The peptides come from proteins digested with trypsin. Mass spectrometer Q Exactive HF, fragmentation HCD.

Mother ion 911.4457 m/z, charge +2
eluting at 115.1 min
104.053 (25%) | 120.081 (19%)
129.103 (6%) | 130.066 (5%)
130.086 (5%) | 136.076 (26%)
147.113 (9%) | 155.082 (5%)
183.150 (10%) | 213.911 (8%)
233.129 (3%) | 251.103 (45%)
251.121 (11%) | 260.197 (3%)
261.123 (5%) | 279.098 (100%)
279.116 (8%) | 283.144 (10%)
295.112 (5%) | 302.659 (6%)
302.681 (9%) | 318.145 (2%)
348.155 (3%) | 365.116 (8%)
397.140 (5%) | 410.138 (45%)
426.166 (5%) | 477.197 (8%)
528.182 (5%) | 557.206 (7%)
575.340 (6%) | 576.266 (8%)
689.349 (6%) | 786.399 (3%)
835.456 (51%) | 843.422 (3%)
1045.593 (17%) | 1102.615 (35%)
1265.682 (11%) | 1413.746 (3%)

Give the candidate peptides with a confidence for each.
DYMFYGPIPYSEVLK [near certain, 99%]

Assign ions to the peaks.
279.098 [b2], 835.456 [y7], 410.138 [b3], 251.103 [a2], 1102.615 [y10], 136.076 [immonium Y], 104.053 [immonium M], 120.081 [immonium F], 1045.593 [y9], 251.121 [int. MF-CO], 1265.682 [y11], 147.113 [y1], 576.266 [int. PYSEV], 477.197 [int. PYSE], 279.116 [int. MF], 557.206 [b4], 575.340 [y5], 689.349 [int. PYSEVL], 129.103 [y1-H2O], 155.082 [int. GP], 261.123 [int. PY], 295.112 [int. YM], 130.086 [y1-NH3], 260.197 [y2], 233.129 [int. PY-CO], 348.155 [int. PYS], 318.145 [int. YGP]

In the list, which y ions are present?
y1, y2, y5, y7, y9, y10 and y11.

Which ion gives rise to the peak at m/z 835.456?
The m/z 835.456 peak is y7, meaning the last 7 residues (PYSEVLK), charge 1+.

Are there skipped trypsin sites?
No missed sites.

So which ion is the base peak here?
At m/z 279.098 the ion is b2, which denotes the first 2 residues (DY), charge 1+.